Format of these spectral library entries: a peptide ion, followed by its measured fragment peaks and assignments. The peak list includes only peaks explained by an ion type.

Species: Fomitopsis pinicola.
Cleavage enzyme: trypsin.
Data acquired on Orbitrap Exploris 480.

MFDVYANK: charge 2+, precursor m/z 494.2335
120.08	918 (immonium F)
129.10	999 (y1-H2O)
130.09	255 (y1-NH3)
136.08	425 (immonium Y)
147.11	389 (y1)
244.13	195 (y2-NH3)
251.12	925 (a2)
261.16	314 (y2)
332.19	397 (y3)
378.16	191 (int(DVY))
394.15	140 (b3)
709.35	484 (y6)
856.42	342 (y7)
Certainty: confident

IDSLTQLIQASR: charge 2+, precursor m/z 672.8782
175.12	419 (y1)
201.12	303 (a2)
229.12	489 (b2)
298.14	417 (b3-H2O)
316.15	225 (b3)
461.25	205 (y4)
574.34	443 (y5)
687.42	494 (y6)
815.47	444 (y7)
916.52	999 (y8)
Certainty: confident